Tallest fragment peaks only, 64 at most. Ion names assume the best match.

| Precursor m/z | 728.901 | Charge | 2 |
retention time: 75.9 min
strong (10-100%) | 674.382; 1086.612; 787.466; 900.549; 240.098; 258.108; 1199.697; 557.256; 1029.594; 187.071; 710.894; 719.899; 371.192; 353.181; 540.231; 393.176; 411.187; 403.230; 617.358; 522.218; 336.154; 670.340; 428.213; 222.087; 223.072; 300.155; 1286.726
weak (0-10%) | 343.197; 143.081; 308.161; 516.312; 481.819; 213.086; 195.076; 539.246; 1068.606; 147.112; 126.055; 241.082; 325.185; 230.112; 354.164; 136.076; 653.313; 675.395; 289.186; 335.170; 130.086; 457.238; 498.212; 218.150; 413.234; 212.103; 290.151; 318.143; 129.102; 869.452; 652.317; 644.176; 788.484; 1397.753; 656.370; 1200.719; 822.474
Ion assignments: 147.112 is y1, 218.150 is y2, 289.186 is y3, 403.230 is y4, 516.312 is y5, 617.358 is y6, 674.382 is y7, 787.466 is y8, 900.549 is y9, 1029.594 is y10, 1086.612 is y11, 1199.697 is y12, 1286.726 is y13, 258.108 is b2, 371.192 is b3, 428.213 is b4, 557.256 is b5, 670.340 is b6, 129.102 is y1-H2O, 130.086 is y1-NH3, 656.370 is y7-H2O, 1068.606 is y11-H2O, 240.098 is b2-H2O, 241.082 is b2-NH3, 353.181 is b3-H2O, 354.164 is b3-NH3, 411.187 is b4-NH3, 539.246 is b5-H2O, 540.231 is b5-NH3, 653.313 is b6-NH3, 143.081 is a1, 230.112 is a2, 343.197 is a3, 719.899 is parent-H2O^2+, 187.071 is internal-GE, 300.155 is internal-LGE
Peptide: (ac)-QSLGELIGTLNAAK (confidence 99%)
Elemental formula: C63H109N17O22
Theoretical neutral mass: 1455.7933 Da
Taxon: Homo sapiens
Measured neutral mass: 1455.787 Da
Order taken from the database: none

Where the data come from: The sample is from Homo sapiens. Proteins were digested with trypsin. Tandem mass spectra were obtained by HCD.